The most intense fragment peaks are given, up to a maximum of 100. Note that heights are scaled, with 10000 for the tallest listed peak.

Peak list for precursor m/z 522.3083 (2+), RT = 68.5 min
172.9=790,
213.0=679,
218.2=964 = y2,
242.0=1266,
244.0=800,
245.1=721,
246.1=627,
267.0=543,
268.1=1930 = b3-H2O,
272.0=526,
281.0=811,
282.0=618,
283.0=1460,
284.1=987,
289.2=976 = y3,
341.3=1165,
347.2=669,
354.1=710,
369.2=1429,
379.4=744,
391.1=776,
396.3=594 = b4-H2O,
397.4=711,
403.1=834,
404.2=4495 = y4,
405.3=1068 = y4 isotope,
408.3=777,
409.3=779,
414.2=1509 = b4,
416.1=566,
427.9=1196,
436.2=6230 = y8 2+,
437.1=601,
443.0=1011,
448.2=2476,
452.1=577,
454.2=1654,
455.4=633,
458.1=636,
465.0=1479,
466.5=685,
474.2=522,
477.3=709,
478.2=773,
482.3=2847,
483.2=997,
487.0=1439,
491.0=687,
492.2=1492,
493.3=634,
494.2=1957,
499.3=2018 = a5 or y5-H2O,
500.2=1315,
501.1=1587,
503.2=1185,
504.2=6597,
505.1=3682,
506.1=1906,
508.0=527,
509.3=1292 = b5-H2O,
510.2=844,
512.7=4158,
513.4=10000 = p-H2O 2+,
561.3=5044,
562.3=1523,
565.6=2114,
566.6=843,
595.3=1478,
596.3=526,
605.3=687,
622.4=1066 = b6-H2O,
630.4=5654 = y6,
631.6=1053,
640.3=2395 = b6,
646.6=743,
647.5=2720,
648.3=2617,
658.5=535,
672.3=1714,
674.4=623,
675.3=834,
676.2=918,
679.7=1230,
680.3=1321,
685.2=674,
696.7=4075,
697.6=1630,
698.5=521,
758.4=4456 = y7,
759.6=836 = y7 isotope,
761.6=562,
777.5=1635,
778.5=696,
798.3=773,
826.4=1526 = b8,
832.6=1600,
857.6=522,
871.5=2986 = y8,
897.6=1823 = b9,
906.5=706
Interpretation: ATLQLLN[Deamidated]AAK
Chance of being right: 98%
Formula: C46H82N12O15
Monoisotopic mass: 1042.6023 Da
Precursor mass error: -0.2 ppm
Explained intensity: 33%
Backbone bonds with an ion: 7 of 9
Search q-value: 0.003
Protein match: Enoyl-CoA hydratase (HNR31_000487, A0A7V9Z4D7)
Neutral mass: 1042.602 Da
Residues whose order the peaks leave open: A1-T2

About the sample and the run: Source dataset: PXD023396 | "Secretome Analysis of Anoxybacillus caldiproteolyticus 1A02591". Sample origin: Thermaerobacillus caldiproteolyticus. Secreted proteases of a thermophilic deep-sea hydrothermal vent bacterium were surveyed to understand its role in organic nitrogen degradation. The strain was grown in casein medium and the culture supernatant proteome was analysed in a single run. Recorded for this sample: strain: 1A02591; material: culture supernatant (secretome); medium: casein medium (0.3% casein, 0.2% yeast extract, artificial seawater, pH 7.5); time: 12 h growth at 55°C; extract: TCA/acetone precipitated proteins, trypsin digest; genome: JAEILW000000000. The protein sample was treated with trypsin for digestion. Instrument used: LTQ Orbitrap Elite. Fragmentation used: CID. Fragments were measured at unit resolution, so match them within 0.5 m/z.